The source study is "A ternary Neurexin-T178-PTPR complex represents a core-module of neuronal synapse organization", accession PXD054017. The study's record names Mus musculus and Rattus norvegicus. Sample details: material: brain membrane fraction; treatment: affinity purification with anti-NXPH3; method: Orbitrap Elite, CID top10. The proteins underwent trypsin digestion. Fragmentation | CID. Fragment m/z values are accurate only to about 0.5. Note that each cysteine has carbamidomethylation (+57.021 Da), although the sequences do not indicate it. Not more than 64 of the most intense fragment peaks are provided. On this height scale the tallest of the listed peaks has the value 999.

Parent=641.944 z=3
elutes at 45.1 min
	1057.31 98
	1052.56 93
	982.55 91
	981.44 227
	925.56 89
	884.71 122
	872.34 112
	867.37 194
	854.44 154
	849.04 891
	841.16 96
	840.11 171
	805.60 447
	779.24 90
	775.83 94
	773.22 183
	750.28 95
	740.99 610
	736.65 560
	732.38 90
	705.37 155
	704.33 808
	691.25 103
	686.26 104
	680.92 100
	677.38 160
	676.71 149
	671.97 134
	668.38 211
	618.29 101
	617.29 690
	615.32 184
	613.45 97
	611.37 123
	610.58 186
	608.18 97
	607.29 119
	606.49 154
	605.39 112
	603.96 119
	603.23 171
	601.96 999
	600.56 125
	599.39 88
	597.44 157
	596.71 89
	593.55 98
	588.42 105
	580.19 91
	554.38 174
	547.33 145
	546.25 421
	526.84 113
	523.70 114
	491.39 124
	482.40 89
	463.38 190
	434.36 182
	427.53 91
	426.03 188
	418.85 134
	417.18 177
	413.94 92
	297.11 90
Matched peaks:
  417.18 y3
  546.25 y4
  617.29 y5
  704.33 y6
  867.37 y7
  434.36 y7++
  981.44 y8
  491.39 y8++
  1052.56 y9
  526.84 y9++
  676.71 y11++
  740.99 y12++
  805.60 y13++
  849.04 y14++
  686.26 b6
  872.34 b7
  297.11 b3-H2O
  463.38 b8-H2O++
  601.96 b10-H2O++
  547.33 y4 M+1
  618.29 y5 M+1
  705.37 y6 M+1
  982.55 y8 M+1
Putative peptide: [Formyl]-QASEQNWANYSAEQNR
Estimated probability: 70%
Other possibilities: QAS[Formyl]EQNWANYSAEQNR (prob. 10%)
Too few site-determining ions to place the modification firmly.
Observed mass: 1922.810 Da